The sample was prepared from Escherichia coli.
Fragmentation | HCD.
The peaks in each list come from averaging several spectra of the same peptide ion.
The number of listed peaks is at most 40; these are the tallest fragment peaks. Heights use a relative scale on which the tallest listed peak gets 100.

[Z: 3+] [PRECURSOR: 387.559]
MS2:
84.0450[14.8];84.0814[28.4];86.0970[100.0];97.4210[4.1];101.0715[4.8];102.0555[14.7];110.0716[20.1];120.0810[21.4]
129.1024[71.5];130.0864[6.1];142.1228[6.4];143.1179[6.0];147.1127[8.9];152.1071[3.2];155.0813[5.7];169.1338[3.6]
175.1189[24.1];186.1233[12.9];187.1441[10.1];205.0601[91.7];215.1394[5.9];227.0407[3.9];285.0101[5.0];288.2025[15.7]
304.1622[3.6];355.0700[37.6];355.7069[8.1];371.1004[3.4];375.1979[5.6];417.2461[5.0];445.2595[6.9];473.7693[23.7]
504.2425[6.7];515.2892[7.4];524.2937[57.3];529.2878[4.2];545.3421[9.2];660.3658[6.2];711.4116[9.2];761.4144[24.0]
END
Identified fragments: 175.12 y1 +R, 288.20 y2 +I, 417.25 y3 +E, 545.34 y4 +K, 660.37 y5 +D, 761.41 y6 +T, 445.26 y7^2 +K, 473.77 y8^2 +G, 524.29 y9^2 +T, 215.14 b2 +LT, 515.29 y9-H2O^2, 187.14 a2, 186.12 int(GK), 84.05 imm. E-H2O, 84.08 imm. K-NH3, 86.10 imm. L/I, 102.06 imm. E
Peptide candidates:
  LTGKTDKEIR: confident, 99%
Formula: C49H89N15O17 | Matched intensity: 52%